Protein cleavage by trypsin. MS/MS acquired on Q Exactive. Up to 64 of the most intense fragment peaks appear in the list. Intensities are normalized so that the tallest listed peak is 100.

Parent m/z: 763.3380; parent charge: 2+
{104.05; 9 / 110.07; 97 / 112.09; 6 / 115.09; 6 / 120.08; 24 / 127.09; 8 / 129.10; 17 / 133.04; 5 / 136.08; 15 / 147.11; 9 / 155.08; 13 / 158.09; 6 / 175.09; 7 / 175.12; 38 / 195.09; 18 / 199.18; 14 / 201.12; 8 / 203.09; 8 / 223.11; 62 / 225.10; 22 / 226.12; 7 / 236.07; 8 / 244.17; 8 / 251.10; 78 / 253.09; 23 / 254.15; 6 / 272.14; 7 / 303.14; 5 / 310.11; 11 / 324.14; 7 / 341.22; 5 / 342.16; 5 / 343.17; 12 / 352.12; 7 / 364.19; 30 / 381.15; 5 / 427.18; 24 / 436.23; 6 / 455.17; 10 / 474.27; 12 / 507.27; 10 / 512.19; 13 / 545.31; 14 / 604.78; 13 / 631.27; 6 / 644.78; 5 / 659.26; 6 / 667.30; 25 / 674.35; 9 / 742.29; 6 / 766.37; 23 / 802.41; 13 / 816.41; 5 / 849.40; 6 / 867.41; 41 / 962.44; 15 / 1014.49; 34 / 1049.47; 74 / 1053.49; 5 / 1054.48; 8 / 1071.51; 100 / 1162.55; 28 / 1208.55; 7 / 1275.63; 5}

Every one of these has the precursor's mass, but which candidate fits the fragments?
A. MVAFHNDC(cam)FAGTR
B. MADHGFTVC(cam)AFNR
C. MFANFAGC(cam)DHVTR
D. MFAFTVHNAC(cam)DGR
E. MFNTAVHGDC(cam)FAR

B
Number of matched b and y ions: 1 for A, 13 for B, 1 for C, 1 for D and 1 for E.

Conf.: 0.99
Annotation: 104.05 -> imm M | 110.07 -> imm H | 112.09 -> imm R-NH3 | 120.08 -> imm F | 133.04 -> imm C(cam) | 158.09 -> y1-NH3 | 175.09 -> a2 | 175.12 -> y1 | 195.09 -> int(HG) | 201.12 -> int(TV) | 203.09 -> b2 | 225.10 -> int(DH-CO) | 253.09 -> int(DH) | 272.14 -> y2-NH3 | 310.11 -> int(DHG) | 342.16 -> int(HGF) | 381.15 -> int(ADHG) | 427.18 -> a4 | 436.23 -> y3 | 455.17 -> b4 | 507.27 -> y4 | 512.19 -> b5 | 604.78 -> y10^2 | 631.27 -> a6 | 659.26 -> b6 | 667.30 -> y5 | 742.29 -> b7-H2O | 766.37 -> y6 | 849.40 -> y7-H2O | 867.41 -> y7 | 1014.49 -> y8 | 1053.49 -> y9-H2O | 1054.48 -> y9-NH3 | 1071.51 -> y9